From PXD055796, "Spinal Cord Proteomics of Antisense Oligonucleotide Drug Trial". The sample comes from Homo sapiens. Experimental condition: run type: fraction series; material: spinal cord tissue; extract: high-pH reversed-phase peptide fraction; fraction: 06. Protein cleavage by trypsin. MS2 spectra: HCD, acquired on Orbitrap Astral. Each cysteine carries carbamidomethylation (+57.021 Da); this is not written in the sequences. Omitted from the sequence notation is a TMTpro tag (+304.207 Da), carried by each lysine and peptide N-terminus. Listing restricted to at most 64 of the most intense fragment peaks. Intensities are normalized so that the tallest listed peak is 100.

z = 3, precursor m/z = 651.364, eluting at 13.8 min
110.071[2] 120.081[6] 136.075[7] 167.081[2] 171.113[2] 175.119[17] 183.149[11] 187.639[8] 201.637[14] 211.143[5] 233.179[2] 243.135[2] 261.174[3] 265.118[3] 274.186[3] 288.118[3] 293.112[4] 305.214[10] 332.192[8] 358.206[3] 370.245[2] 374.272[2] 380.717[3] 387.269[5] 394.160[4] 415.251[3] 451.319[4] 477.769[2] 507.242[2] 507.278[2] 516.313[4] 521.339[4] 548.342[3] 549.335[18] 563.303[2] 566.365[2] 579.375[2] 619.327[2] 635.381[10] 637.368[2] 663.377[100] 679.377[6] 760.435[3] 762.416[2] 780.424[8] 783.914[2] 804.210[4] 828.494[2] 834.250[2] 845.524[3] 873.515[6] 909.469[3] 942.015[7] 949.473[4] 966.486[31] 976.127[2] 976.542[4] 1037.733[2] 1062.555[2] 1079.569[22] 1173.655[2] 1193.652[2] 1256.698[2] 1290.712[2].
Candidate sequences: {"PFNPLLGETYELVR": "high"}
Mods: only the fixed ones | Share of listed intensity explained: 75% | Bond coverage: 12 of 13 | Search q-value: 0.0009 | Protein: Oxysterol-binding protein-related protein 1 (OSBPL1A, Q9BXW6) | Residues: 624-637 | Order not fixed by the main ion series: P1-F2
Peak identities: 120.081 = imm. F; 136.075 = imm. Y; 171.113 = int(LG); 175.119 = y1; 183.149 = int(PL-CO); 211.143 = int(PL); 243.135 = int(EL); 265.118 = int(TY); 274.186 = y2; 288.118 = int(GET); 293.112 = int(YE); 305.214 = intact tag; 370.245 = y3-NH3; 374.272 = a1; 387.269 = y3; 394.160 = int(ETY); 507.242 = int(TYEL); 516.313 = y4; 521.339 = a2; 549.335 = b2; 635.381 = a3; 663.377 = b3; 679.377 = y5; 760.435 = b4; 762.416 = y6-H2O; 780.424 = y6; 845.524 = a5; 873.515 = b5; 909.469 = y7; 966.486 = y8; 976.542 = parent^2+; 1079.569 = y9